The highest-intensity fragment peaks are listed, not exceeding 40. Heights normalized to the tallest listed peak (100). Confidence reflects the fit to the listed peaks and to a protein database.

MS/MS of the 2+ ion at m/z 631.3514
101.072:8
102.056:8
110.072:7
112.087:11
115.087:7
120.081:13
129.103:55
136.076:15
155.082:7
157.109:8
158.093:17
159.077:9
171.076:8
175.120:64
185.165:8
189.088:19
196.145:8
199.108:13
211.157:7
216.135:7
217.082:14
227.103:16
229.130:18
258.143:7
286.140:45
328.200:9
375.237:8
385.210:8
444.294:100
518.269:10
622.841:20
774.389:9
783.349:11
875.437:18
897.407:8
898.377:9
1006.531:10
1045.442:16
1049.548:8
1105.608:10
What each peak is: {"y1 +R": 175.120, "y5": 518.269, "y9": 1006.531, "y10 +V": 1105.608, "y1-18": 157.109, "y1-17": 158.093, "parent-17^2": 622.841, "Q immonium": 101.072, "E immonium": 102.056, "R-17 immonium": 112.087, "F immonium": 120.081}
Shortlist:
#1 RVFVIETQGGR (90%)
PTMs: none | Theoretical neutral mass: 1260.6939 Da | Precursor error: -4.5 ppm | Bond coverage: 4 of 10 | Taxon: Neurospora crassa | Observed mass: 1260.688 Da | Stretches of unproven order: F3-E6, T7-G10

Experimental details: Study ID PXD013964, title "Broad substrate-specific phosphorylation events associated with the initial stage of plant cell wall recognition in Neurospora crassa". organism=Neurospora crassa. Sample details: strain: FGSC 2489; genotype: wild type; medium: Vogel's salts, pre-grown on 2% sucrose; treatment: cellobiose; dose: 0.5%; time: 2 minute. The proteins underwent trypsin digestion. Measurements were performed with Q Exactive as the instrument.